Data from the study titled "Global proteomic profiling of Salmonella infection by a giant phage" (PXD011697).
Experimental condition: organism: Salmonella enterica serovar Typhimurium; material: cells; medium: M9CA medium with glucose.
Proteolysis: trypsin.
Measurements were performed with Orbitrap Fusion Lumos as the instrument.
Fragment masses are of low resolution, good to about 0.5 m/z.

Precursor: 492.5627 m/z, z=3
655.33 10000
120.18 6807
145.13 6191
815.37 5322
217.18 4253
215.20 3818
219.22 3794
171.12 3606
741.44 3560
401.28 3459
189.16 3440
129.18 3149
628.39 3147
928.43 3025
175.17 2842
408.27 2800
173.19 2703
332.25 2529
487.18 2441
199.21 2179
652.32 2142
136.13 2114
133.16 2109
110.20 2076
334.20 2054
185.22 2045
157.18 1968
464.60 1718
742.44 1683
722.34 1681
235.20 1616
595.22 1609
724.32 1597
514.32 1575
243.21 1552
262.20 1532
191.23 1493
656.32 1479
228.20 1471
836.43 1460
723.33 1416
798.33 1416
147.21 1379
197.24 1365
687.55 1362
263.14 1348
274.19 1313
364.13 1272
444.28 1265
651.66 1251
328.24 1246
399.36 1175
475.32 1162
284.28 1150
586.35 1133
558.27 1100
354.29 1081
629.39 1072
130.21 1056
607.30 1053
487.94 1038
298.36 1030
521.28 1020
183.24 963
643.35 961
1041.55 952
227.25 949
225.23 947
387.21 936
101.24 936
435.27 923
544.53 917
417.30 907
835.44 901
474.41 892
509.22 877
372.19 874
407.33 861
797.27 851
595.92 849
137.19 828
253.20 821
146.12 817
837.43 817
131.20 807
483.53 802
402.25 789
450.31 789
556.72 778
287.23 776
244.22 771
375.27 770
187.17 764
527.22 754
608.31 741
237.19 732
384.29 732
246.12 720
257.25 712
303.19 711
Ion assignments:
  655.33 y5
  120.18 imm. F
  815.37 y6
  217.18 b2
  189.16 a2
  129.18 y1-H2O
  928.43 y7
  408.27 y6++
  110.20 imm. H
  656.32 y5 isotope
  147.21 y1
  364.13 b3
  444.28 y3
  284.28 y2
  558.27 y4
  521.28 y8++
  1041.55 y8
  435.27 b4
  556.72 y9++
Putative peptide: TDFALLC[Carbamidomethyl]PNC[Carbamidomethyl]HK, probability 99%
Monoisotopic mass: 1474.6697 Da | Precursor error: -2.3 ppm | Neutral mass: 1474.666 Da